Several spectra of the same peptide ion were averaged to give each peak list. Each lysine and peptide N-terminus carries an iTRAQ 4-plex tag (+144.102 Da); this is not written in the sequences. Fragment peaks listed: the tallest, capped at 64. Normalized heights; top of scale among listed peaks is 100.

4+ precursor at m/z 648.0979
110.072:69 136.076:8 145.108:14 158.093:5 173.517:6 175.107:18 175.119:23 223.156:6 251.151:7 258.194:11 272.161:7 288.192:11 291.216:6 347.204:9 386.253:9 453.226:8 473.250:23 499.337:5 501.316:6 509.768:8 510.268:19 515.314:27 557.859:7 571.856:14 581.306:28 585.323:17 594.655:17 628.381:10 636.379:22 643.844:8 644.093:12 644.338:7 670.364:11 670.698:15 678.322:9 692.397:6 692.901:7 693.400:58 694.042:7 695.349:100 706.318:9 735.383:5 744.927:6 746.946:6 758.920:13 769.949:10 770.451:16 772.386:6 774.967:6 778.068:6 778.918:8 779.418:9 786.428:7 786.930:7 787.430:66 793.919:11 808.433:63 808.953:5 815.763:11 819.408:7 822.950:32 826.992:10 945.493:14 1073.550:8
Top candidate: IQLEKEIENMGAHLNAYTAR (very strong, 99%)
Residues the ladder does not order: K5-E6, T18-A19
Fragment matches: y1 +R (175.119), y3 +TA (347.204), y4 +Y (510.268), y5 +A (581.306), y6 +N (695.349), y7 +L (808.433), y8 +H (945.493), y8^2+ (473.250), y10 +GA (1073.550), y18^3+ (735.383), y19^3+ +Q (778.068), b1 +I (258.194), b2 +Q (386.253), b3 +L (499.337), b4 +E (628.381), b6^2+ +KE (515.314), b7^2+ +I (571.856), b8^2+ +E (636.379), b9^2+ +N (693.400), b10^2+ +M (758.920), b11^2+ +G (787.430), b12^2+ +A (822.950), b13^3+ +H (594.655), b15^3+ +LN (670.364), b16^3+ +A (694.042), y1-NH3 (158.093), y6-NH3 (678.322), b11-NH3^2+ (778.918), prec-NH3^4+ (643.844), int(HL-CO) (223.156), int(HL) (251.151), imm(H) (110.072), imm(Y) (136.076), intact tag (145.108), prec-NH3^4+ isotope (644.093), prec-NH3^4+ 2nd isotope (644.338), b15^3+ isotope (670.698), b11-NH3^2+ isotope (779.418)

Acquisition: The sample material stems from Plasmodium falciparum. Fragmentation | HCD.